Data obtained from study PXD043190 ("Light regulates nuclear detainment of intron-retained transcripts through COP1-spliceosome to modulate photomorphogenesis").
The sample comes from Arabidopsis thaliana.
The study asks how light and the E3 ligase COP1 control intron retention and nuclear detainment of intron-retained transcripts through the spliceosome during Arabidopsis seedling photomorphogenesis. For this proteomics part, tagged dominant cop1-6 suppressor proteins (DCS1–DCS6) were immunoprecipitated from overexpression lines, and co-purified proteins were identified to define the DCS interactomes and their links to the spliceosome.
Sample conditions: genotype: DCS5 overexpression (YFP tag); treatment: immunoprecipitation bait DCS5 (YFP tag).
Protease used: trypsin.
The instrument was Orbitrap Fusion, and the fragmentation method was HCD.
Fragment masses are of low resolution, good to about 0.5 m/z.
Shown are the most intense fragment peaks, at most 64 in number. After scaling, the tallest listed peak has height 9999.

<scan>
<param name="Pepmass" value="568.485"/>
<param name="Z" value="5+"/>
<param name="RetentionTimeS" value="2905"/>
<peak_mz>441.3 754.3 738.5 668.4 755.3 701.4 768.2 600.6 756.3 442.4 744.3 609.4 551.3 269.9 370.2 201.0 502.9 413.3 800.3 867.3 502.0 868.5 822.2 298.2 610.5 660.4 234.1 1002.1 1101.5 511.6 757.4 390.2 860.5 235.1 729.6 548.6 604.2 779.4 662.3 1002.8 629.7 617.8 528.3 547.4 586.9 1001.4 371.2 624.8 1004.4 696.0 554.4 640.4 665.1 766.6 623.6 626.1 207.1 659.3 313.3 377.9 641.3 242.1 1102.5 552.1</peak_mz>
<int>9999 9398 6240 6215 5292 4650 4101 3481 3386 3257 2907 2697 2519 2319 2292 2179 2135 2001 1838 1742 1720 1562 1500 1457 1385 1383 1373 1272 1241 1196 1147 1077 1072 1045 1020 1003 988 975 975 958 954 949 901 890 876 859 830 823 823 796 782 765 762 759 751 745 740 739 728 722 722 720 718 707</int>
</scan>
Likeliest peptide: KAGLAPAEVDEDGKEINPHIPEYMSK [99%]
Modifications: none; Chemical formula: C124H196N32O42S; Monoisotopic mass: 2837.3906 Da; Explained intensity: 70%; Bond coverage: 17 of 25
Matched peaks:
m/z 441.3: b5
m/z 754.3: y6
m/z 738.5: b8
m/z 668.4: y17^3
m/z 755.3: y6 13C
m/z 701.4: y18^3
m/z 768.2: y20^3
m/z 442.4: b5 13C
m/z 744.3: y19^3
m/z 609.4: b7
m/z 551.3: y9^2
m/z 269.9: b6^2
m/z 370.2: b4
m/z 502.9: y8^2
m/z 413.3: a5
m/z 800.3: y21^3
m/z 867.3: y7
m/z 822.2: y14^2
m/z 610.5: b7 13C
m/z 234.1: y2
m/z 1101.5: y9
m/z 860.5: b17-H2O^2
m/z 729.6: y12^2
m/z 548.6: y14^3
m/z 629.7: y16^3
m/z 528.3: y4
m/z 586.9: y15^3
m/z 1001.4: y17^2
m/z 371.2: b4 13C
m/z 1004.4: y8
m/z 665.1: y11^2
m/z 377.9: y6^2
m/z 1102.5: y9 13C